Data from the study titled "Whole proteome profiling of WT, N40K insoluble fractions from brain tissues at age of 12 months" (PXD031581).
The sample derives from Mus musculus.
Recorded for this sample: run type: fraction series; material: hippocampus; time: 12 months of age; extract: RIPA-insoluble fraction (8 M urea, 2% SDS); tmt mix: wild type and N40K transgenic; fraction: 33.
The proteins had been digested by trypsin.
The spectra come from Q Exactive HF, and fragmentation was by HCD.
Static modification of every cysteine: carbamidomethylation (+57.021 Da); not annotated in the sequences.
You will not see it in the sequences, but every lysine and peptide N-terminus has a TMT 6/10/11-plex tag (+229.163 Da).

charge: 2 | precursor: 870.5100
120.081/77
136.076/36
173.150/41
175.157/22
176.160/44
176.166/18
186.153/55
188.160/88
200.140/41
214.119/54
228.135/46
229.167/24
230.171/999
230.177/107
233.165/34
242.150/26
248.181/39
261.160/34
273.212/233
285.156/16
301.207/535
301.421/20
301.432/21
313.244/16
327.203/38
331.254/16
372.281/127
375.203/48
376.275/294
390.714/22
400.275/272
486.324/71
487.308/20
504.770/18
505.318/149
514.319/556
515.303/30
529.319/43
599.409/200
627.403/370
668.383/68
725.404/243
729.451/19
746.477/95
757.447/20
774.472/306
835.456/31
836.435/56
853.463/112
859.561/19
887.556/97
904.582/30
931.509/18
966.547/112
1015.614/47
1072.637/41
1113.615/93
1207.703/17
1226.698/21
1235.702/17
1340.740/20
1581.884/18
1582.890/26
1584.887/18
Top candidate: AVNLFLQGYEK (prob. 0.99)
PTMs: only the fixed ones; Formula: C76[13C]8H132N16[15N]2O21; Monoisotopic mass: 1739.0024 Da; Error: +1.8 ppm; Bond coverage: 10 of 10; From protein: Ryanodine receptor 2 (Ryr2, E9Q401); Neutral mass: 1739.005 Da
Annotated peaks: 120.081 immonium F, 136.076 immonium Y, 200.140 NL-CO internal, 214.119 VN internal, 228.135 NL internal, 230.171 tag ion, 233.165 LF-CO internal, 242.150 LQ internal, 261.160 LF internal, 273.212 a1, 301.207 b1, 327.203 VNL internal, 372.281 a2, 375.203 NLF internal, 376.275 y1, 400.275 b2, 486.324 a3, 487.308 y2-H2O, 505.318 y2, 514.319 b3, 599.409 a4, 627.403 b4, 668.383 y3, 725.404 y4, 746.477 a5, 757.447 b5-NH3, 774.472 b5, 835.456 y5-H2O, 836.435 y5-NH3, 853.463 y5, 859.561 a6, 887.556 b6, 966.547 y6, 1015.614 b7, 1072.637 b8, 1113.615 y7, 1207.703 a9, 1226.698 y8, 1235.702 b9, 1340.740 y9